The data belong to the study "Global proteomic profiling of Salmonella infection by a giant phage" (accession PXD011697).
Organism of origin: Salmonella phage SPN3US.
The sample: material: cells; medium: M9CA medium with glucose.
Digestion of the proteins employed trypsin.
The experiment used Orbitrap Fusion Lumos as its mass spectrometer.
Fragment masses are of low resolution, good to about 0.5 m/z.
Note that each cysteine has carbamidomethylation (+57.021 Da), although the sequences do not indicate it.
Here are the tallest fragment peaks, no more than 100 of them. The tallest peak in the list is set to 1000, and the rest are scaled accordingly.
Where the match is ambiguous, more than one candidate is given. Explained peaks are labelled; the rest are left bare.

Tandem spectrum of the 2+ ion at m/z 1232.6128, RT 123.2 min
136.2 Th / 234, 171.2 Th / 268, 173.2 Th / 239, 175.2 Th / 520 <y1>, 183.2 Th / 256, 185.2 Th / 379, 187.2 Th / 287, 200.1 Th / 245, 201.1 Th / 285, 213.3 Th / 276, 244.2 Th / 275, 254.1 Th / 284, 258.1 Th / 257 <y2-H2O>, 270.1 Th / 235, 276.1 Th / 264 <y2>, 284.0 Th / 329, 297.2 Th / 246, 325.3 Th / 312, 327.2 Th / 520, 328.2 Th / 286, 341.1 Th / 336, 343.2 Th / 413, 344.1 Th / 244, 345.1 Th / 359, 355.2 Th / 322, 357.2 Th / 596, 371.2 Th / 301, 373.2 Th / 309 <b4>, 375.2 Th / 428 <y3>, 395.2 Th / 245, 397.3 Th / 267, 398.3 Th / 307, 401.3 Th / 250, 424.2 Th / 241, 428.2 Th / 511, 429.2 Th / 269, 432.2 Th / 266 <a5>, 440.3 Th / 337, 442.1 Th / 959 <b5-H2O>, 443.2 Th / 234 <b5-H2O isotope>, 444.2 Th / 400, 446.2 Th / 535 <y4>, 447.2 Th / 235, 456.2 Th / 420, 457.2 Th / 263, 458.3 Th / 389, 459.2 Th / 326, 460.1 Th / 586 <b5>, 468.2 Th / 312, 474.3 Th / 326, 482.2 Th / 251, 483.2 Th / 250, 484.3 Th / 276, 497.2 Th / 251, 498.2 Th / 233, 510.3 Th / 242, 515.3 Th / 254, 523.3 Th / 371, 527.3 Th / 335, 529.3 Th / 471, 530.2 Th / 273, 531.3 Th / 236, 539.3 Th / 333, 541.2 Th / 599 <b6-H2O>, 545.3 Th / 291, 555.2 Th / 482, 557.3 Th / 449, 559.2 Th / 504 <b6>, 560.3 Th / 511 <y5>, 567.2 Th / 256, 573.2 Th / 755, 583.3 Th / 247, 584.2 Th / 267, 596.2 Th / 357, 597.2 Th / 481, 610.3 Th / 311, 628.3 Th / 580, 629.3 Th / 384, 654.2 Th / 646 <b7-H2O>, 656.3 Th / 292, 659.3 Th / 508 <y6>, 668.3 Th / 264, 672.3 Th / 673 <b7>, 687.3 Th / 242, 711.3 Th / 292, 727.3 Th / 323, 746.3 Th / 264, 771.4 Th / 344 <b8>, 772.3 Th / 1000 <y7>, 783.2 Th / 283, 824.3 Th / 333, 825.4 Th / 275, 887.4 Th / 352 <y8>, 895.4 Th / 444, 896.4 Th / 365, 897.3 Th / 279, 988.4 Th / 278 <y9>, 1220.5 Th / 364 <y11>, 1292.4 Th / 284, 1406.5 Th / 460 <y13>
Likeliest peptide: VDTGSVLVESAGETMTDIVNAVTR
Conf.: very strong
Elemental formula: C102H174N28O40S; Calculated mass: 2463.2163 Da; Mass error: -2.1 ppm